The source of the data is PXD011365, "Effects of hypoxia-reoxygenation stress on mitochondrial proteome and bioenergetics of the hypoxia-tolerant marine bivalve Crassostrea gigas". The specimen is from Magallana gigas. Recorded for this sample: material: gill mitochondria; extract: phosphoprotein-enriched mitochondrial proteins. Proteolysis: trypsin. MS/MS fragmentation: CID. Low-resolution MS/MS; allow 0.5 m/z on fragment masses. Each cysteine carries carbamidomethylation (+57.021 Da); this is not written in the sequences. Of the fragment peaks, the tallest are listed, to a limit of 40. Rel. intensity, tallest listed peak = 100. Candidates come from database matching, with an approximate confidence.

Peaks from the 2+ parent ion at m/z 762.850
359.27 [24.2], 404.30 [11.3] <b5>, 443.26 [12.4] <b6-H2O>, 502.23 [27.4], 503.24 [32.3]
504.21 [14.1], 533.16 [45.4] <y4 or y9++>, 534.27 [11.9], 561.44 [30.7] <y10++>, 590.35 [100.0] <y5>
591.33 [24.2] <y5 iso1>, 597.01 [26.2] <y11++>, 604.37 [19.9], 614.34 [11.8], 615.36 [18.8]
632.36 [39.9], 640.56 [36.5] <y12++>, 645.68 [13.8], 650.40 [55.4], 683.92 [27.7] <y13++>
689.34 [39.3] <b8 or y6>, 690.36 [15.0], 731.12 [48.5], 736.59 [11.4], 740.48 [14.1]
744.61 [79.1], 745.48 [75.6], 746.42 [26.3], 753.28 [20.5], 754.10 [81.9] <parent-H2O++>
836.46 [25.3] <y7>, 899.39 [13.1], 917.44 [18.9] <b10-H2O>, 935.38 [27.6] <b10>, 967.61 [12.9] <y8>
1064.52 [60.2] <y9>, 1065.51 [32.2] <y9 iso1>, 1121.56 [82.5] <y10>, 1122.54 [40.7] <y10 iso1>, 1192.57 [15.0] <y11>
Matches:
- TGSSAGPMM[+15.9949]VGPNFR [0.75]
- TGSSAGPM[+15.9949]MVGPNFR [0.25]
Localization is not certain.